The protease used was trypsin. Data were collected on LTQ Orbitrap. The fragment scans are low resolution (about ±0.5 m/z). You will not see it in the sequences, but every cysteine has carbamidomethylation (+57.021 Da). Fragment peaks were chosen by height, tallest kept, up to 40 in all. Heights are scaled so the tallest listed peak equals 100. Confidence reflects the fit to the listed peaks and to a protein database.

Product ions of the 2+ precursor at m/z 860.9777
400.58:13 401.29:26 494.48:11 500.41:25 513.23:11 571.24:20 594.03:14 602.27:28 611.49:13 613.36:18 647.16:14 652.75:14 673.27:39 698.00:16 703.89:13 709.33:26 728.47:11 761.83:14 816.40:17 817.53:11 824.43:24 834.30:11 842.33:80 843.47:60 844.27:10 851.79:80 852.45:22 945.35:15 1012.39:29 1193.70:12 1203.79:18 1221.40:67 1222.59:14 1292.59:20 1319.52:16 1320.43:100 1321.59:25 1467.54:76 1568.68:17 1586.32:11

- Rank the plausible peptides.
  #1 VFEGNR[Label:13C(6)]PTNSIVFTK[Label:13C(6)] (prob. 0.99)

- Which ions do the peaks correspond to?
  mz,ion
401.29,y3
500.41,y4
611.49,b11^2+
613.36,y5
673.27,y12^2+
709.33,b6
851.79,precursor-H2O^2+
1012.39,y9
1221.40,b11
1222.59,b11 iso1
1292.59,a12
1320.43,b12
1321.59,b12 iso1
1467.54,b13
1568.68,b14

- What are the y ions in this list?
  y3, y4, y5, y9 and y12.

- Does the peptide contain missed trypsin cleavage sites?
  It has none.